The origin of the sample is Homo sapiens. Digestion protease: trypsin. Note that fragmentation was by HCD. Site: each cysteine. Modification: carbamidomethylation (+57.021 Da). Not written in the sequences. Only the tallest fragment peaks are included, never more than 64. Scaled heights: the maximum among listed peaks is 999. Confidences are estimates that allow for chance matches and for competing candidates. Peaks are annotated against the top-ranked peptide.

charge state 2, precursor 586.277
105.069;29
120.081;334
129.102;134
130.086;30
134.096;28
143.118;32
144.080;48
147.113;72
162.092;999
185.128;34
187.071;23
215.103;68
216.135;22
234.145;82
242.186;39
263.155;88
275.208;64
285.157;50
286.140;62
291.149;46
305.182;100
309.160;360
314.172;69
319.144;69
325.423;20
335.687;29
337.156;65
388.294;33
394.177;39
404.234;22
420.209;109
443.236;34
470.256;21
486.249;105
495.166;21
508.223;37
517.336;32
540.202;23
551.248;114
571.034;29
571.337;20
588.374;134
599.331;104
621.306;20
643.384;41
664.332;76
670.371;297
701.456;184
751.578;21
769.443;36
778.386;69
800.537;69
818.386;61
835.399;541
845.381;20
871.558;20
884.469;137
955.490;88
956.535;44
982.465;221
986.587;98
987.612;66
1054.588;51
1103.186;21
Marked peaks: imm F = 120.081; y1-H2O = 129.102; y1-NH3 = 130.086; y1 = 147.113; a1 = 162.092; internal DA = 187.071; y2-H2O = 216.135; y2 = 234.145; internal GNL = 285.157; y3 = 305.182; a2 = 309.160; b2-H2O = 319.144; b2 = 337.156; b3 = 394.177; y4 = 420.209; b4 = 508.223; y5 = 551.248; b5 = 621.306; y6 = 664.332; y7 = 778.386; y8 = 835.399; y9 = 982.465
Likeliest peptide: [Acetyl]-FFGNLMDASK
Confidence in the match: secure
Elemental formula: C53H78N12O16S | Calculated monoisotopic mass: 1170.5379 Da | Matched intensity: 59% | Bonds covered: 9 of 9 | Source protein: Phosphoglucomutase-1 (PGM1, P36871) | Protein positions: 361-370 | Precursor neutral mass: 1170.539 Da | Residues the ladder does not order: none